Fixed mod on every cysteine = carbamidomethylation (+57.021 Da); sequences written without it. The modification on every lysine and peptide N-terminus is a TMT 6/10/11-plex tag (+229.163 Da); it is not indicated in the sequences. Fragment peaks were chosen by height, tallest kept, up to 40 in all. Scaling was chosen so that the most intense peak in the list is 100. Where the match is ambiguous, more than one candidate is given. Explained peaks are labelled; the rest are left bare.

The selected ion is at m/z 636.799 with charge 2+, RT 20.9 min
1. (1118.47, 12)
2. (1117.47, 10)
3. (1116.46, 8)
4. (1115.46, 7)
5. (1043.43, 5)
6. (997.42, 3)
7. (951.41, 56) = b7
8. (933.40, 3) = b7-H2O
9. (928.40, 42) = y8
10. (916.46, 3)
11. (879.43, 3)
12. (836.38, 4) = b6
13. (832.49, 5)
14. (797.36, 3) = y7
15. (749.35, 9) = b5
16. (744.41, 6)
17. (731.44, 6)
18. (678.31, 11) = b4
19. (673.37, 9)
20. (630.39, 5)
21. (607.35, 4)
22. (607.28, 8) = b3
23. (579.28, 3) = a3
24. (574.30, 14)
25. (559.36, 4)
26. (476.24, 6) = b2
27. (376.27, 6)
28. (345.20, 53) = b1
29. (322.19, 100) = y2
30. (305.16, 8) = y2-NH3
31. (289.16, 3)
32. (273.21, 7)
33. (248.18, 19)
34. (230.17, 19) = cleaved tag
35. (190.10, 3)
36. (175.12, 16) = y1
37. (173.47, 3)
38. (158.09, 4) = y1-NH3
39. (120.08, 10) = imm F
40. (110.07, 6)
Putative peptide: N(deam)MMAASDFR (confidence 99%)
Mods: deamidation on N1 | Share of listed intensity explained: 70% | Species: Chaetomium thermophilum | Measured neutral mass: 1271.583 Da | Order not shown by the fragments: none

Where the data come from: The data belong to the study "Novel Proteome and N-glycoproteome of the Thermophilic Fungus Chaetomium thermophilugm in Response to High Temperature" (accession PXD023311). The sample was sourced from Thermochaetoides thermophila. Recorded for this sample: strain: CGMCC 3.17990; material: mycelium; medium: CCM medium; time: 3 days growth; temperature: 30, 50 and 55 °C mixed in one TMT set; fraction: 11. Digestion was done with trypsin. Data were collected with HCD fragmentation on Q Exactive Plus.